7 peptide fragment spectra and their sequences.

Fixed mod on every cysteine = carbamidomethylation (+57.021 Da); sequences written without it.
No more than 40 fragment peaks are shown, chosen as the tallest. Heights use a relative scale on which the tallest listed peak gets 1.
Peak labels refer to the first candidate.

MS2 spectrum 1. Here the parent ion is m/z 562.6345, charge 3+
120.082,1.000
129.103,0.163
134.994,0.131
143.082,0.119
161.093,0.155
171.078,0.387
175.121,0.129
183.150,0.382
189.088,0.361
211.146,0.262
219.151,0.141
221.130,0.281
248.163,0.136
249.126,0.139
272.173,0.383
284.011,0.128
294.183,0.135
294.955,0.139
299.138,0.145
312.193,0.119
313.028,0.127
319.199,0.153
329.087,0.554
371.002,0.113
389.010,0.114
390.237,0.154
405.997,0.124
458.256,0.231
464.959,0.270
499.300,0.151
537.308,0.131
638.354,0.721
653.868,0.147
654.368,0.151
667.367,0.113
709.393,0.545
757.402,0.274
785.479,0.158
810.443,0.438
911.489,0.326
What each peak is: 248.16 (y2) | 319.20 (y3) | 390.24 (y4) | 537.31 (y5) | 638.35 (y6) | 709.39 (y7) | 810.44 (y8) | 911.49 (y9) | 189.09 (b2) | 129.10 (y1-18) | 171.08 (b2-18) | 299.14 (b3-18) | 757.40 (b7-18) | 161.09 (a2) | 143.08 (int AA) | 183.15 (int PL-28) | 211.15 (int PL) | 221.13 (int TF-28) | 249.13 (int TF) | 294.18 (int PLT-18) | 312.19 (int PLT) | 120.08 (imm F)
Call: STQPLTFTTATFAATK - 99%
Modifications: none; Mass error: +8.6 ppm

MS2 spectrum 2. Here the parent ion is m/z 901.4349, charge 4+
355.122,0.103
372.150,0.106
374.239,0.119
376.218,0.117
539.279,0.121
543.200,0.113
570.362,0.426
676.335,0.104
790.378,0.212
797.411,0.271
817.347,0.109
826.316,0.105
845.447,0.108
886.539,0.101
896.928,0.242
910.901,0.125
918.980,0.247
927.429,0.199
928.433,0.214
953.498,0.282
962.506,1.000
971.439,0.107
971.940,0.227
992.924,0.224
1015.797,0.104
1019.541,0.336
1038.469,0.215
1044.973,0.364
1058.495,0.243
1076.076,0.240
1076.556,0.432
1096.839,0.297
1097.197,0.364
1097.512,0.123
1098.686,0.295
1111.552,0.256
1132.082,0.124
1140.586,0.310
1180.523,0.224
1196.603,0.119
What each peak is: 376.22 (y3) | 539.28 (y4) | 676.34 (y5) | 790.38 (y6) | 927.43 (y7) | 1111.55 (y9) | 971.44 (y16(2+)) | 1044.97 (y17(2+)) | 1015.80 (y25(3+)) | 1058.50 (y26(3+)) | 1096.84 (y27(3+)) | 896.93 (precursor-17(4+)) | 928.43 (y7+i) | 971.94 (y16(2+)+i)
Call: LTVDKSRWQEGNVFSCSVMHEALHNHYTQK picked at isotope +1 - 85%
Modifications: only the fixed ones

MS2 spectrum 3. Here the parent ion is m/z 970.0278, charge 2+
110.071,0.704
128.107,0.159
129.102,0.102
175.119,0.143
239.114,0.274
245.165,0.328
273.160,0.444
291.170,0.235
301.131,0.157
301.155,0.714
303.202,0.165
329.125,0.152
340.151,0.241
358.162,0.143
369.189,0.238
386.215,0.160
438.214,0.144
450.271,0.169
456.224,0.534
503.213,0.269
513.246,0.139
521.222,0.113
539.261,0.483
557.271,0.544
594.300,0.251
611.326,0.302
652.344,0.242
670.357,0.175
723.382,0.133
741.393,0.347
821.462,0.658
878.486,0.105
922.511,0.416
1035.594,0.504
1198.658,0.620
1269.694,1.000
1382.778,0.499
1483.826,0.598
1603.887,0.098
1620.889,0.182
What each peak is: 175.12 (y1) | 386.22 (y3) | 611.33 (y5) | 821.46 (y7) | 922.51 (y8) | 1035.59 (y9) | 1198.66 (y10) | 1269.69 (y11) | 1382.78 (y12) | 1483.83 (y13) | 1620.89 (y14) | 456.22 (b3) | 557.27 (b4) | 670.36 (b5) | 741.39 (b6) | 369.19 (y3-17) | 594.30 (y5-17) | 301.16 (b2-18) | 438.21 (b3-18) | 539.26 (b4-18) | 652.34 (b5-18) | 723.38 (b6-18) | 128.11 (a1) | 291.17 (a2) | 239.11 (int HT) | 301.13 (int YH) | 110.07 (imm H)
Call: [Acetyl]-IYHTIAYLTPLPQPNR - 99%
Modifications: acetylation on the N-terminus; Mass error: +2.4 ppm

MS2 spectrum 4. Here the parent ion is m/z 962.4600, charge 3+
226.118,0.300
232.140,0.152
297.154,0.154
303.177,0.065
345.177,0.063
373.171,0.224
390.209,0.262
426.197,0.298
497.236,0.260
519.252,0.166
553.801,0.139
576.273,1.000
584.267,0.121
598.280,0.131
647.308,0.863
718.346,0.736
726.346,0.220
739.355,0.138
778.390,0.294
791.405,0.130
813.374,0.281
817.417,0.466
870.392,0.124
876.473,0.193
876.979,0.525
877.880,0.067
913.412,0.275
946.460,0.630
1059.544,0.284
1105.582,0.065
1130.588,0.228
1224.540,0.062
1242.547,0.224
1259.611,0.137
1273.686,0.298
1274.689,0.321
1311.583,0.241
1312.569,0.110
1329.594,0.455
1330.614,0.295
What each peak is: 232.14 (y2) | 303.18 (y3) | 390.21 (y4) | 519.25 (y5) | 576.27 (y6) | 647.31 (y7) | 718.35 (y8) | 817.42 (y9) | 946.46 (y10) | 1059.54 (y11) | 1130.59 (y12) | 1259.61 (y13) | 778.39 (y16(2+)) | 373.17 (b4) | 598.28 (b6) | 726.35 (b7) | 813.37 (b8) | 870.39 (b9) | 1242.55 (b13) | 1329.59 (b14) | 226.12 (b3-18) | 1224.54 (b13-18) | 1311.58 (b14-18) | 1312.57 (b14-17) | 345.18 (a4) | 297.15 (int PQA) | 426.20 (int PQAE) | 497.24 (int PQAEA)
Call: VSGEPQQSGDGSLSPQAEAIEVAAGESAGR picked at isotope +1 - 90%
Modifications: none

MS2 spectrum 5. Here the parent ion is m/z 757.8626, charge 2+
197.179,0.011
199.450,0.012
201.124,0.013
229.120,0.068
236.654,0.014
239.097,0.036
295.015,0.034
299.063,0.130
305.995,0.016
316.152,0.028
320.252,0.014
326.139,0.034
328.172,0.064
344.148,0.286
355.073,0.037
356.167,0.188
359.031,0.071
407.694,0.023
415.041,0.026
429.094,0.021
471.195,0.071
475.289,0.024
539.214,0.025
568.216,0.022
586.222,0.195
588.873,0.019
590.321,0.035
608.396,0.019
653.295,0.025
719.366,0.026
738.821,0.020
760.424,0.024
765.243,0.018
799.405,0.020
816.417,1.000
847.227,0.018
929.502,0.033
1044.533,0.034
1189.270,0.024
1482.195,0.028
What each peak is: 475.29 (y4) | 590.32 (y5) | 719.37 (y6) | 816.42 (y7) | 929.50 (y8) | 1044.53 (y9) | 356.17 (b3) | 471.20 (b4) | 586.22 (b5) | 568.22 (b5-18) | 328.17 (a3) | 201.12 (int LD-28) | 229.12 (int LD) | 344.15 (int LDD)
Call: [Gln->pyro-Glu]-QMLDDIPEDNTLK - 99%
Modifications: cyclisation to pyroglutamate on the N-terminus; Mass error: +9.0 ppm

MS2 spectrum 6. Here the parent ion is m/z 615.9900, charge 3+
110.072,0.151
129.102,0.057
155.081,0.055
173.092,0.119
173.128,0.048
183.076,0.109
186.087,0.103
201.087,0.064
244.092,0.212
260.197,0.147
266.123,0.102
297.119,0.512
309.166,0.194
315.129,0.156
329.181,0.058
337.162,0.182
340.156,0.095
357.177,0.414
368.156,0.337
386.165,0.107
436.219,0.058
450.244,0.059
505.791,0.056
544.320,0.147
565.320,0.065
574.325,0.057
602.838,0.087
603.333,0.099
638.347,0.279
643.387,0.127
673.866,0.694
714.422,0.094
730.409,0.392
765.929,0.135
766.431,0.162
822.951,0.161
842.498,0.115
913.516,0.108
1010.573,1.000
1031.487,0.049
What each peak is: 544.32 (y5) | 643.39 (y6) | 714.42 (y7) | 913.52 (y9) | 1010.57 (y10) | 505.79 (y10(2+)) | 574.33 (y11(2+)) | 602.84 (y12(2+)) | 638.35 (y13(2+)) | 673.87 (y14(2+)) | 730.41 (y15(2+)) | 765.93 (y16(2+)) | 822.95 (y17(2+)) | 201.09 (b2) | 315.13 (b3) | 386.17 (b4) | 183.08 (b2-18) | 297.12 (b3-18) | 368.16 (b4-18) | 173.09 (a2) | 186.09 (int AN) | 266.12 (int AGH) | 337.16 (int AAGH) | 110.07 (imm H) | 766.43 (y16(2+)+i)
Call: EANALAAGHPAQAVAINAR picked at isotope +1 - 90%
Modifications: none

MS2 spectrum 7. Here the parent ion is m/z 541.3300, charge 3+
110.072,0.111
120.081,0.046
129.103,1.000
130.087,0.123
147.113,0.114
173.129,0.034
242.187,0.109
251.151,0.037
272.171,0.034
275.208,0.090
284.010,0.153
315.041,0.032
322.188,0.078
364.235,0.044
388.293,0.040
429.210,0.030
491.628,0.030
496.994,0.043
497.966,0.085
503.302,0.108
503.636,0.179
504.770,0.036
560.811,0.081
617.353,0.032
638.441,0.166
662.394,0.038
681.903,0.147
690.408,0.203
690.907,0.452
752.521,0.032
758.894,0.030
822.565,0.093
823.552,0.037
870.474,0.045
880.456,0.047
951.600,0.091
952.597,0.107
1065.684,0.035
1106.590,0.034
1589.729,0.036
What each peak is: 147.11 (y1) | 275.21 (y2) | 388.29 (y3) | 638.44 (y5) | 822.57 (y7) | 951.60 (y8) | 690.41 (y13(2+)) | 503.30 (y14(3+)) | 242.19 (b2) | 870.47 (b9) | 560.81 (b11(2+)) | 617.35 (b12(2+)) | 129.10 (y1-18) | 130.09 (y1-17) | 322.19 (int AIH) | 364.24 (int IHI) | 110.07 (imm H) | 503.64 (y14(3+)+i) | 690.91 (y13(2+)+i) | 952.60 (y8+i)
Call: LKGSGNLEAIHIIKK picked at isotope +1 - 90%
Modifications: none

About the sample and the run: The sample was prepared from Homo sapiens. The digesting enzyme was trypsin. Fragment ions were generated by HCD.